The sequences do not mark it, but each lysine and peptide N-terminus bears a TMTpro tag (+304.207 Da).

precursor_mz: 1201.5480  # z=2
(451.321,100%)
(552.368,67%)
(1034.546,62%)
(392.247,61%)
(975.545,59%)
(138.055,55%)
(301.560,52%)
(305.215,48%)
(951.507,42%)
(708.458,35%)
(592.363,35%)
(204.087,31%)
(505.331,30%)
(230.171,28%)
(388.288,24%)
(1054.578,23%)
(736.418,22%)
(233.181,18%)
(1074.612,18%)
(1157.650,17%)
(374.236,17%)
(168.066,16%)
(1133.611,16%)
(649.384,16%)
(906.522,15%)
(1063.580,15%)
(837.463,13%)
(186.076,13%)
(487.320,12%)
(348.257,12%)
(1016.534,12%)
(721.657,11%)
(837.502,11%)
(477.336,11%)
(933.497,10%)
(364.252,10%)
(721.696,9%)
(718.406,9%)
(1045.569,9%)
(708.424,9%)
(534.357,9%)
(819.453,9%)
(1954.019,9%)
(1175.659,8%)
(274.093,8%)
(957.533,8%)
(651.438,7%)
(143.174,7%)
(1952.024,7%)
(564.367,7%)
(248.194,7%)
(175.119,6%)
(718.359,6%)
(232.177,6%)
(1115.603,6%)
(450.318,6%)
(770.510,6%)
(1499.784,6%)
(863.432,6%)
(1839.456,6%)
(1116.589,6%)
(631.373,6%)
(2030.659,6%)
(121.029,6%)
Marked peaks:
305.215  whole tag
364.252  a1
392.247  b1
451.321  y1
477.336  a2
487.320  b2-H2O
505.331  b2
534.357  y2-H2O
552.368  y2
564.367  a3
592.363  b3
631.373  b4-H2O
649.384  b4
651.438  y3
708.424  a5
708.458  y4
718.406  b5-H2O
736.418  b5
819.453  b6-H2O
837.463  b6
837.502  y5
906.522  y6-H3PO4
933.497  b7-H2O
951.507  b7
1034.546  b8-H3PO4
1133.611  b9-H3PO4
Candidates: {"SLSGSTNT[+79.9663]VS[+79.9663]S[+79.9663]EGVTK": "confident"}
Mods: phosphorylation on T8, phosphorylation on S10 and phosphorylation on S11 | Explained intensity: 54% | Bond coverage: 12 of 15 | Protein match: Syntaxin-binding protein 5-like (Stxbp5l, Q5DQR4) | Position in protein: 588-603 | Precursor neutral mass: 2401.081 Da | Residues the ladder does not order: T8-S11

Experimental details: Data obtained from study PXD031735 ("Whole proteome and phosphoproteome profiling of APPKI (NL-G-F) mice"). The material is from Mus musculus. Brains lysed, digested, labeled with 16 TMT tags and pooled; basic pH RP fractionation, 95% phosphopeptide enrichment and 5% whole proteome; nano-LC 2.5 h (proteome) or 4 h (phospho) gradient on Q Exactive HF. Experimental condition: material: brain. Digested with trypsin. Spectra were recorded on Q Exactive HF using HCD fragmentation.